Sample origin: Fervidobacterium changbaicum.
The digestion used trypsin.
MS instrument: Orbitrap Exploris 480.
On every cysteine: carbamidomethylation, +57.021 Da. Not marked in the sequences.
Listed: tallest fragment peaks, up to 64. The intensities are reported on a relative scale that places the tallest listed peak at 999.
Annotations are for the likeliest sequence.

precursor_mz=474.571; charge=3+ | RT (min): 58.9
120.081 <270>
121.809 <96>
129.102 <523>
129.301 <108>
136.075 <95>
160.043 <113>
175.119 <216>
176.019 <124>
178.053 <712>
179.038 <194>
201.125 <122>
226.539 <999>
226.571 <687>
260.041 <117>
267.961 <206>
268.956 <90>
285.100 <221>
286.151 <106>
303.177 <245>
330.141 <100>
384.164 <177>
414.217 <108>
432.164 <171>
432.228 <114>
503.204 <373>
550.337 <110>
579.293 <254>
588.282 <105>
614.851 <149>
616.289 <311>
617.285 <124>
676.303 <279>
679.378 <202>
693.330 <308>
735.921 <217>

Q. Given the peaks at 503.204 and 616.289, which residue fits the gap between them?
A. The peaks are 113.085 apart, matching leucine or isoleucine (L/I) with residue mass 113.084.

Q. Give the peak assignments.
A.
mz,ion
120.081,F immonium
175.119,y1
285.100,b2
286.151,y2-NH3
303.177,y2
414.217,y3-H2O
432.164,b3
432.228,y3
503.204,b4
579.293,y4
616.289,b5
676.303,y5-NH3
693.330,y5

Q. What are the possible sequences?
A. M[Oxidation]HFAIINFEQR
Confidence in the match: 0.99

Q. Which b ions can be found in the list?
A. b2, b3, b4 and b5.